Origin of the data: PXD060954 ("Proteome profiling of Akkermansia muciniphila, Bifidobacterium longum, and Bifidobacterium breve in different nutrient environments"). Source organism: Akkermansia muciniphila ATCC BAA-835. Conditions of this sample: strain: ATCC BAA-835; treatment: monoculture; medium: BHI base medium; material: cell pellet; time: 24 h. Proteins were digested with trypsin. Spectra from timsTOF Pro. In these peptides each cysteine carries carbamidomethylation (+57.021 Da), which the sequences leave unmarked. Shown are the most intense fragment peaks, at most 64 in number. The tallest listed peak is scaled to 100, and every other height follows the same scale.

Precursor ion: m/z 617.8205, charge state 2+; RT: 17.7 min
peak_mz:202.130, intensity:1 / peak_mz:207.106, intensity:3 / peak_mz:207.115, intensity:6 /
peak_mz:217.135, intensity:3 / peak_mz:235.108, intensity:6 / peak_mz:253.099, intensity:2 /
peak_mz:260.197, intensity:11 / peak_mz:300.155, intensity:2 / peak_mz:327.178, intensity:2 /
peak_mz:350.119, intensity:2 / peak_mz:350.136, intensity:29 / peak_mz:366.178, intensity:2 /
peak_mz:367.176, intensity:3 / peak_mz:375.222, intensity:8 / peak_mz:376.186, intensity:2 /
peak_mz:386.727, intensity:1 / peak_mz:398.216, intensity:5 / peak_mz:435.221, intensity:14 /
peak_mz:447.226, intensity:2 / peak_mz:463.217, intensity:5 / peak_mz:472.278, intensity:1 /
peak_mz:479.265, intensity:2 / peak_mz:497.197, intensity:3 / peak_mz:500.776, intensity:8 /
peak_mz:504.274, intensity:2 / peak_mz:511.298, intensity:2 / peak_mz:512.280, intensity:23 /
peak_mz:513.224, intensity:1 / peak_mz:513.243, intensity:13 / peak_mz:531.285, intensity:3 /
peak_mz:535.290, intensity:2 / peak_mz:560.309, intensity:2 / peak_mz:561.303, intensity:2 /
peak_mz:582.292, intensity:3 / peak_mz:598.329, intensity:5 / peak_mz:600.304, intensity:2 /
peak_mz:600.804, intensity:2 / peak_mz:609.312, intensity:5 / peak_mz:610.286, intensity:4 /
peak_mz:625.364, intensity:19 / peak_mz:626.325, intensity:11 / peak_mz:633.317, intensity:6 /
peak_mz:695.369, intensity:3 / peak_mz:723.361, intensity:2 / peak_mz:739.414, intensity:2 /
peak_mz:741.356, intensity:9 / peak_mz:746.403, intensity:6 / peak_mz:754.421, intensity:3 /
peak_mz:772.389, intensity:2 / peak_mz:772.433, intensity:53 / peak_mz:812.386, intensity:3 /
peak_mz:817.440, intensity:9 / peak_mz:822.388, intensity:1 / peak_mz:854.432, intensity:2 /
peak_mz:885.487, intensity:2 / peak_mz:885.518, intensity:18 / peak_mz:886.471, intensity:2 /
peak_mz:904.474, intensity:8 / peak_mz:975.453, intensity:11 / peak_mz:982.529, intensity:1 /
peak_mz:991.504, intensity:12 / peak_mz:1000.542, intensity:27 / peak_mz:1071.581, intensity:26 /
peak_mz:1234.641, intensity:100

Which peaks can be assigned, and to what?
m/z 260.197: y2 +IK
m/z 375.222: y3 +D
m/z 512.280: y4 +H
m/z 625.364: y5 +L
m/z 772.433: y6 +F
m/z 885.518: y7 +I
m/z 1000.542: y8 +D
m/z 500.776: y8²⁺
m/z 1071.581: y9 +A
m/z 235.108: b2 +YA
m/z 350.136: b3 +D
m/z 463.217: b4 +I
m/z 610.286: b5 +F
m/z 975.453: b8 +LHD
m/z 754.421: y6-H2O
m/z 982.529: y8-H2O
m/z 207.115: a2
m/z 435.221: a4
m/z 582.292: a5
m/z 609.312: parent-NH3²⁺
m/z 1234.641: parent
m/z 300.155: int(ADI)
m/z 366.178: int(LHD)
m/z 376.186: int(DIF)
m/z 398.216: int(FLH)
m/z 447.226: int(ADIF)
m/z 511.298: int(IFLH)
m/z 513.243: int(FLHD)

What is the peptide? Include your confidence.
1) YADIFLHDIK 0.90

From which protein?
Type I restriction enzyme endonuclease subunit (Amuc_1913, B2UNL0), residues 920 to 929.

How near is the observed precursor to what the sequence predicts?
Referenced to the computed m/z of 617.8270, the error is -10.5 ppm.

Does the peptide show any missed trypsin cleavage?
There are none.

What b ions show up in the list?
b2, b3, b4, b5 and b8.